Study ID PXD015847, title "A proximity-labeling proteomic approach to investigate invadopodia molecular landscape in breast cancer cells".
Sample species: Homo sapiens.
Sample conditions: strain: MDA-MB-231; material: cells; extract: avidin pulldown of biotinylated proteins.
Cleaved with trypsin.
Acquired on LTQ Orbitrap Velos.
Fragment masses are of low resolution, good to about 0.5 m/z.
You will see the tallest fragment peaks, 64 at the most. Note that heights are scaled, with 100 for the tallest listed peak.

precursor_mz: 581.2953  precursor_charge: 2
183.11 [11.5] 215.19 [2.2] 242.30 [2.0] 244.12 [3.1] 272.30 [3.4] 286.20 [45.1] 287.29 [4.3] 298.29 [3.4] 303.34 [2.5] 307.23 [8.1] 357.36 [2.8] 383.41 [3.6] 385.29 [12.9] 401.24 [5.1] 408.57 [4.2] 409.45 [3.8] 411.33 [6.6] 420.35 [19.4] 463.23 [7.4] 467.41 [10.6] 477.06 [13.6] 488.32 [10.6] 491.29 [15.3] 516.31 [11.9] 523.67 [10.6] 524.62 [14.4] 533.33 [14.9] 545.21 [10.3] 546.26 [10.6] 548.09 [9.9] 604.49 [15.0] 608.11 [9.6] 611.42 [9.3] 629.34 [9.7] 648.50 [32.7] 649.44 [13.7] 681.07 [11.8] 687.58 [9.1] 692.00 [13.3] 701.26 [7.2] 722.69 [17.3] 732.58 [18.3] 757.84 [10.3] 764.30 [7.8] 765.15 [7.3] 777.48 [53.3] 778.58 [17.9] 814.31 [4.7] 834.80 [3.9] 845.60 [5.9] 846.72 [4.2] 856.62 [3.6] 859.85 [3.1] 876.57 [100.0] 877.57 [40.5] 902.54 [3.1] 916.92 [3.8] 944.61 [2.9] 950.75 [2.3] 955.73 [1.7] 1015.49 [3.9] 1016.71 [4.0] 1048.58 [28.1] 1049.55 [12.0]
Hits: {"ID[Carbamidomethyl]VEDILC[Carbamidomethyl]K": "fairly high"}
Elemental formula: C49H84N12O18S | Error: +1.1 ppm | Matched intensity: 55% | From protein: TBC1 domain family member 15 (TBC1D15, Q8TC07) | Protein positions: 598-606 | Species: Homo sapiens | Neutral mass: 1160.576 Da | Order not fixed by the main ion series: none
Peak annotations:
* 286.20 = b2
* 307.23 = y2
* 357.36 = a3
* 385.29 = b3
* 420.35 = y3
* 533.33 = y4
* 611.42 = b5-H2O
* 629.34 = b5
* 648.50 = y5
* 649.44 = y5 iso1
* 777.48 = y6
* 778.58 = y6 iso1
* 876.57 = y7
* 877.57 = y7 iso1
* 1015.49 = b8
* 1048.58 = y8
* 1049.55 = y8 iso1